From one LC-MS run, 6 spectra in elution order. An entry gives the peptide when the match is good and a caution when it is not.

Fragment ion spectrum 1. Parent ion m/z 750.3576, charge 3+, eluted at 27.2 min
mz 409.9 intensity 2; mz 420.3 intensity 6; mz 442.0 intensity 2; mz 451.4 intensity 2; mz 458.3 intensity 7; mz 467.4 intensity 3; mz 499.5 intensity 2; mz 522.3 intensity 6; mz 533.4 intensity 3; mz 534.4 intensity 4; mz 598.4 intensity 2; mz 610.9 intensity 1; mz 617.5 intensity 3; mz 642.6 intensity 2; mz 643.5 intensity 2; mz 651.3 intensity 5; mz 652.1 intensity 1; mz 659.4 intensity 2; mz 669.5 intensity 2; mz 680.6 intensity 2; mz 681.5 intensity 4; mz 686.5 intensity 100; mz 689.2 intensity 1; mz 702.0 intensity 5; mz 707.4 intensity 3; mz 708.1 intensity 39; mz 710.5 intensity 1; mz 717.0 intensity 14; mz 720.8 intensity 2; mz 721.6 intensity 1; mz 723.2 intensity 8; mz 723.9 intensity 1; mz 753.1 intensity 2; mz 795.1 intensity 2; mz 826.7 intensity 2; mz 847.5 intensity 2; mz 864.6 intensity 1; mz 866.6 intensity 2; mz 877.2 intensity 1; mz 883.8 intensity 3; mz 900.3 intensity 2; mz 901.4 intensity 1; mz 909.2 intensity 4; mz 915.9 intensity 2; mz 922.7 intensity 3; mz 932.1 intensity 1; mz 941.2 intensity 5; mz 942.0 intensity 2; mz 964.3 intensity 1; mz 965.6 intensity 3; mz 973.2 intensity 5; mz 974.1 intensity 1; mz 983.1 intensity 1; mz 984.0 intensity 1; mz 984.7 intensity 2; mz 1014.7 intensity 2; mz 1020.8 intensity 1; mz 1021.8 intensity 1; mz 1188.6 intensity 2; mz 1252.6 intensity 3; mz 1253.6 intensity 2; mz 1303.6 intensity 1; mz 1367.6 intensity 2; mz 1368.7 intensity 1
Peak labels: 451.4 y1 +K(+304.21); 499.5 y5++; 420.3 b1 +(+304.21)-D; 533.4 b2 +I; 965.6 b6; 1252.6 b9 +TAD; 1367.6 b10 +D; 753.1 b11++ +H; 1253.6 b9 isotope; 1368.7 b10 isotope
Putative peptide: (+304.21)-DIM(+15.99)EGVTADDHM(+31.99)MK(+304.21), 20%; alternatively (+304.21)-DIM(+15.99)EGVTADDHMM(+31.99)K(+304.21), 20%

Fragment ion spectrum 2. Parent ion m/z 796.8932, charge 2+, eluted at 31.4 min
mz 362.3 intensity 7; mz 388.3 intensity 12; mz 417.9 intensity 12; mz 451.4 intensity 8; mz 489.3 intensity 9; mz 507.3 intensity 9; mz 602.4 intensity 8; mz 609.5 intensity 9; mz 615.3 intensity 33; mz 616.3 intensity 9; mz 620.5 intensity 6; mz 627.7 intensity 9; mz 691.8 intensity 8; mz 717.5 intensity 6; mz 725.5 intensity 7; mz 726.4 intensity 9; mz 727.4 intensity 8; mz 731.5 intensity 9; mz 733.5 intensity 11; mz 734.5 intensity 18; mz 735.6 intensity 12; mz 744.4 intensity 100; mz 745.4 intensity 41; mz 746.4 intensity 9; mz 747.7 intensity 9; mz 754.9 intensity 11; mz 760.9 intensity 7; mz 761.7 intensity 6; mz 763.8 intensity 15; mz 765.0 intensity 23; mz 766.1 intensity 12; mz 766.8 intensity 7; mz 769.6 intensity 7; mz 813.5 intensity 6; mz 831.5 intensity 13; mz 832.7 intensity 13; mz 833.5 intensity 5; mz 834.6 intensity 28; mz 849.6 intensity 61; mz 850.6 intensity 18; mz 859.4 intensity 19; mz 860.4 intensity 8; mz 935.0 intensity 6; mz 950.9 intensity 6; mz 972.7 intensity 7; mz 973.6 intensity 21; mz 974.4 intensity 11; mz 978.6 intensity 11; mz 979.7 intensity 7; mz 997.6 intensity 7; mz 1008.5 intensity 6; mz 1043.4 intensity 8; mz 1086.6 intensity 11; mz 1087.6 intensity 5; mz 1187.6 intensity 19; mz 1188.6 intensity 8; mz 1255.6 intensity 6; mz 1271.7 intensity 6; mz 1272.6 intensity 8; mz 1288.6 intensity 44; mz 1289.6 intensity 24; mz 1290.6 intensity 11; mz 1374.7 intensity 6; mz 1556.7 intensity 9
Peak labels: 615.3 y4; 744.4 y5 +E; 859.4 y6 +N(+0.98); 973.6 y7 +N; 1086.6 y8 +I; 1187.6 y9 +T; 507.3 b2 +(+304.21)-TT; 620.5 b3 +I; 734.5 b4 +N; 849.6 b5 +N(+0.98); 978.6 b6 +E; 1255.6 b8 +YN; 726.4 y5-H2O; 489.3 b2-H2O; 602.4 b3-H2O; 717.5 b4-NH3; 831.5 b5-H2O; 616.3 y4 isotope; 745.4 y5 isotope; 850.6 b5 isotope; 860.4 y6 isotope; 974.4 y7 isotope; 979.7 b6 isotope; 1087.6 y8 isotope; 1188.6 y9 isotope
Putative peptide: (+304.21)-TTINN(+0.98)EYNYR, 99%
Calculated monoisotopic mass: 1591.7785 Da

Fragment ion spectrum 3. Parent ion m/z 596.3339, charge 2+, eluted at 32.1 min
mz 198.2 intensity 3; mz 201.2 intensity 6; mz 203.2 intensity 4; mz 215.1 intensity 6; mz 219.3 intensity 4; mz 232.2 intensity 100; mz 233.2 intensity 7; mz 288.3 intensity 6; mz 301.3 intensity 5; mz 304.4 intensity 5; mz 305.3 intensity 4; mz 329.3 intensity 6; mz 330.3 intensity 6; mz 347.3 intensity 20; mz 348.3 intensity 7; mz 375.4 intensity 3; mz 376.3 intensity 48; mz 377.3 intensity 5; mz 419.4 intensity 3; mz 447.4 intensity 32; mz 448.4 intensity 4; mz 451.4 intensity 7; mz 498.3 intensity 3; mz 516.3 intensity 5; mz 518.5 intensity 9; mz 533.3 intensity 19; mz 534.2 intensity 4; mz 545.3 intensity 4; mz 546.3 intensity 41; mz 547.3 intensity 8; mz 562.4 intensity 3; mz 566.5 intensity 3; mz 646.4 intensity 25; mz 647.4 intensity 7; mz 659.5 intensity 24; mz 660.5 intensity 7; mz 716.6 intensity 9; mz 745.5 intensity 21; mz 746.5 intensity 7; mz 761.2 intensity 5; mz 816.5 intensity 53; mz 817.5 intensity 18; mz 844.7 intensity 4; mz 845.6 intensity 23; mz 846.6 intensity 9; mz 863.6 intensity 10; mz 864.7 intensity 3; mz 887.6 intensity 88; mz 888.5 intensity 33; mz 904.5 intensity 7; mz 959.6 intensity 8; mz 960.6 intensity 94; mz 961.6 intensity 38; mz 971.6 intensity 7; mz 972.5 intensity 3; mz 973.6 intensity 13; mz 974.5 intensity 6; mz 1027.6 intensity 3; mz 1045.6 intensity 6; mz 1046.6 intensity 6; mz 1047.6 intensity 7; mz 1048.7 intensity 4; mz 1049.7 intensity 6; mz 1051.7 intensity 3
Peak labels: 232.2 y2 +GR; 347.3 y3 +N(+0.98); 533.3 y5 +GE; 646.4 y6 +L; 745.5 y7 +V; 816.5 y8 +A; 376.3 b1 +(+304.21)-A; 447.4 b2 +A; 546.3 b3 +V; 659.5 b4 +L; 716.6 b5 +G; 845.6 b6 +E; 960.6 b7 +N(+0.98); 215.1 y2-NH3; 329.3 y3-H2O; 330.3 y3-NH3; 516.3 y5-NH3; 419.4 a2; 518.5 a3; 377.3 b1 isotope; 448.4 b2 isotope; 534.2 y5 isotope; 547.3 b3 isotope; 647.4 y6 isotope; 660.5 b4 isotope; 746.5 y7 isotope; 817.5 y8 isotope; 846.6 b6 isotope; 961.6 b7 isotope
Putative peptide: (+304.21)-AAVLGEN(+0.98)GR, 99%
Calculated monoisotopic mass: 1190.6562 Da

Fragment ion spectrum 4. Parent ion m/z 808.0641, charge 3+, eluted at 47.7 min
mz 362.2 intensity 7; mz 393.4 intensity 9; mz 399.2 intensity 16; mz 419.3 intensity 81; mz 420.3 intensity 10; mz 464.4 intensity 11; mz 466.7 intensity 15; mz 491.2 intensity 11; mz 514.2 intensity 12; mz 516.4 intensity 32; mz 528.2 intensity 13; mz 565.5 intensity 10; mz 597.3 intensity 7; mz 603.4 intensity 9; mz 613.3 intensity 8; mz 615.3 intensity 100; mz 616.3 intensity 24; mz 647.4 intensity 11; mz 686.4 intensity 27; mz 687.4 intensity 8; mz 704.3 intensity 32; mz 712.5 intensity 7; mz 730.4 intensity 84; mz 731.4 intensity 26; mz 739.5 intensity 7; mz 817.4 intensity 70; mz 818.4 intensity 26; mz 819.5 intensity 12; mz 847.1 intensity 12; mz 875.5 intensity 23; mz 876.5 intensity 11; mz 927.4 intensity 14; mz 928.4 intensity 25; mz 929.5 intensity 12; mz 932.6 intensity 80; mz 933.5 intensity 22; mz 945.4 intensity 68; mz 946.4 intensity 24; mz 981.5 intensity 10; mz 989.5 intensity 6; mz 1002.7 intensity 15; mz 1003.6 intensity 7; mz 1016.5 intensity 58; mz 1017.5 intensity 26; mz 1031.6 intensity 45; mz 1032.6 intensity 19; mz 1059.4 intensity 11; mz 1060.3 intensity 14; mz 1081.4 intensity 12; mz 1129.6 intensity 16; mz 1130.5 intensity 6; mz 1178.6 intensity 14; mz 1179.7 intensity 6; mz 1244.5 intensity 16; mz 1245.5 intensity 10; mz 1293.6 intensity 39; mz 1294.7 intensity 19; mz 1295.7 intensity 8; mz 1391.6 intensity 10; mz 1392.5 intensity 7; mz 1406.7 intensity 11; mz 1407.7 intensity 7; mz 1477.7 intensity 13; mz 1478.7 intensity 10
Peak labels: 399.2 y3 +HSR; 528.2 y4 +E; 615.3 y5 +S; 730.4 y6 +N(+0.98); 817.4 y7 +S; 945.4 y8 +Q; 1016.5 y9 +A; 1129.6 y10 +L; 565.5 y10++; 1244.5 y11 +D; 1391.6 y12 +F; 1002.7 y18++; 419.3 b1 +(+304.21)-N; 516.4 b2 +P; 603.4 b3 +S; 932.6 b6 +TVE; 1031.6 b7 +V; 1178.6 b8 +F; 1293.6 b9 +D; 647.4 b9++; 1406.7 b10 +L; 1477.7 b11 +A; 739.5 b11++; 847.1 b13++ +QS; 1081.4 b17++; 597.3 y5-H2O; 712.5 y6-H2O; 927.4 y8-H2O; 928.4 y8-NH3; 686.4 b4-H2O; 704.3 b10++ or b4; 420.3 b1 isotope; 616.3 y5 isotope; 687.4 b4-H2O isotope; 731.4 y6 isotope; 818.4 y7 isotope; 929.5 y8-NH3 isotope; 933.5 b6 isotope; 946.4 y8 isotope; 1017.5 y9 isotope; 1032.6 b7 isotope; 1130.5 y10 isotope; 1179.7 b8 isotope; 1245.5 y11 isotope; 1294.7 b9 isotope; 1392.5 y12 isotope; 1407.7 b10 isotope; 1478.7 b11 isotope
Putative peptide: (+304.21)-NPSTVEVFDLAQSN(+0.98)SEHSR, 98%
Calculated monoisotopic mass: 2421.1715 Da

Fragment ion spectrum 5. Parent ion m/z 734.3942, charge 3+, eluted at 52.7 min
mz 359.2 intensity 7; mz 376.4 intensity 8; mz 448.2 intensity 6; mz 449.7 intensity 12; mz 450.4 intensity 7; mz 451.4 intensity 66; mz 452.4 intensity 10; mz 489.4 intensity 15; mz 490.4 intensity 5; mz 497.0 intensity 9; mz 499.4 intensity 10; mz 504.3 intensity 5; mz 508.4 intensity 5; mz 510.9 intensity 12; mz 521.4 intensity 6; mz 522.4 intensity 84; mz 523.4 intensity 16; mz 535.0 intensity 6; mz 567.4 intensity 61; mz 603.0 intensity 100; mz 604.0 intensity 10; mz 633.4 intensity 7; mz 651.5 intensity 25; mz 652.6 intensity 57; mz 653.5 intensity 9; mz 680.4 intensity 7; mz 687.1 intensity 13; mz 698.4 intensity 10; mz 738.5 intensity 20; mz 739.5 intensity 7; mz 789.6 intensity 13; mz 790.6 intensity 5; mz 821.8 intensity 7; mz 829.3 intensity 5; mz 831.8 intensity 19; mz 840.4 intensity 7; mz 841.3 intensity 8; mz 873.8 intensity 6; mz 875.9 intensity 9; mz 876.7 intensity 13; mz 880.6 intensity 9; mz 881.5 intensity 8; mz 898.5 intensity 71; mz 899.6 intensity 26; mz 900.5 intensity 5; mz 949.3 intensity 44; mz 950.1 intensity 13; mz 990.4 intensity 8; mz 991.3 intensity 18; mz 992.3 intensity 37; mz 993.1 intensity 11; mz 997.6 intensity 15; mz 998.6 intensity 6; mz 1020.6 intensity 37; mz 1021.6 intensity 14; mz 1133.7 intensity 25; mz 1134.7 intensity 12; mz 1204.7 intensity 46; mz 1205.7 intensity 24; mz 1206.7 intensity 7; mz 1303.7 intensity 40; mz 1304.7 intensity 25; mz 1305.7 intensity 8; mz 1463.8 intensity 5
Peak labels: 451.4 y1 +K(+304.21); 522.4 y2 +A; 651.5 y3 +E; 738.5 y4 +S; 898.5 y5 +C(+57.02); 997.6 y6 +V; 499.4 y6++; 535.0 y7++ +A; 376.4 b1 +(+304.21)-A; 489.4 b2 +L; 1020.6 b7; 510.9 b7++; 1133.7 b8 +L; 567.4 b8++; 1204.7 b9 +A; 603.0 b9++; 1303.7 b10 +V; 652.6 b10++; 1463.8 b11 +C(+57.02); 840.4 b13++ +SE; 875.9 b14++ +A; 504.3 y2-H2O; 633.4 y3-H2O; 880.6 y5-H2O; 452.4 y1 isotope; 490.4 b2 isotope; 523.4 y2 isotope; 739.5 y4 isotope; 899.6 y5 isotope; 998.6 y6 isotope; 1021.6 b7 isotope; 1134.7 b8 isotope; 1205.7 b9 isotope; 1304.7 b10 isotope
Putative peptide: (+304.21)-ALT(-18.01)EDGFLAVC(+57.02)SEAK(+304.21), 50%; alternatively (+304.21)-ALTED(-18.01)GFLAVC(+57.02)SEAK(+304.21), 25%; alternatively (+304.21)-ALTE(-18.01)DGFLAVC(+57.02)SEAK(+304.21), 15%

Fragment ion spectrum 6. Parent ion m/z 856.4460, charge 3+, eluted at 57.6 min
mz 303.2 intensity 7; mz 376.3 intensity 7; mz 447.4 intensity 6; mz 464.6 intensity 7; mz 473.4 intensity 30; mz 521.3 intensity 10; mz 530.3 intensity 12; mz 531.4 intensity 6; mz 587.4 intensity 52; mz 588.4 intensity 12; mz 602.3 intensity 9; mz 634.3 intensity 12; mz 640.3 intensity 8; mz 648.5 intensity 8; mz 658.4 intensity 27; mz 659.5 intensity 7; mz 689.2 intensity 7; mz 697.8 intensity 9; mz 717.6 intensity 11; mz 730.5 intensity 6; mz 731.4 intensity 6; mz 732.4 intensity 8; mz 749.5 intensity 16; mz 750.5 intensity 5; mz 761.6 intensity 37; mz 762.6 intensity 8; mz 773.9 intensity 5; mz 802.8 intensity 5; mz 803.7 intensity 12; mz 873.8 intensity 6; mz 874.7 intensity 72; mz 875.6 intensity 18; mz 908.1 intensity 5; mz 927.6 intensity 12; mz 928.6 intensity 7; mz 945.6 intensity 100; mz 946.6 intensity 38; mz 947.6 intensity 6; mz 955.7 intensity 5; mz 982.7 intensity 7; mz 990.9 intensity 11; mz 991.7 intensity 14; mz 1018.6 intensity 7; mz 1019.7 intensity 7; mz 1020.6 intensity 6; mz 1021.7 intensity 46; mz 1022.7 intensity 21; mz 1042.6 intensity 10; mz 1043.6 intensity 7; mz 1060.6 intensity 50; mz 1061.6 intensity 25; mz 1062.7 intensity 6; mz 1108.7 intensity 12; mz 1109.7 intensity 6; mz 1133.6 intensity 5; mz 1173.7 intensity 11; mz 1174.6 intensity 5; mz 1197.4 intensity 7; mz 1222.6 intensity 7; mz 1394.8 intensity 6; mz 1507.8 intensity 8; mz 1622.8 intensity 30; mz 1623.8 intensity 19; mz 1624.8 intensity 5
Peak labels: 303.2 y2 +QR; 473.4 y4 +GI; 530.3 y5 +G; 587.4 y6 +G; 658.4 y7 +A; 945.6 y9 +PW(+3.99); 1060.6 y10 +D; 1173.7 y11 +L; 730.5 y14++ +NGD; 773.9 y15++ +S; 376.3 b1 +(+304.21)-A; 447.4 b2 +A; 648.5 b4 +SN; 761.6 b5 +I; 874.7 b6 +I; 1021.7 b7 +F; 1108.7 b8 +S; 1222.6 b9 +N; 1394.8 b11 +GD; 697.8 b11++; 1507.8 b12 +L; 1622.8 b13 +D; 955.7 b15++ +PW(+3.99); 990.9 b16++ +A; 1019.7 b17++ +G; 1197.4 b21++; 927.6 y9-H2O; 1042.6 y10-H2O; 640.3 y7-H2O or b10++; 588.4 y6 isotope; 659.5 y7 isotope; 762.6 b5 isotope; 875.6 b6 isotope; 946.6 y9 isotope; 1022.7 b7 isotope; 1061.6 y10 isotope; 1109.7 b8 isotope; 1174.6 y11 isotope; 1623.8 b13 isotope
Putative peptide: (+304.21)-AASNIIFSNGDLDPW(+3.99)AGGGIQR, 90%
Calculated monoisotopic mass: 2566.3083 Da

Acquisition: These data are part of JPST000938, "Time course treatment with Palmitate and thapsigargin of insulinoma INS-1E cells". Organism(s): Rattus rattus. Recorded for this sample: material: INS-1E insulinoma cells; strain: INS-1E. Digestion was done with trypsin. Setup: LTQ Orbitrap Velos, CID. Fragment tolerance: 0.5 m/z.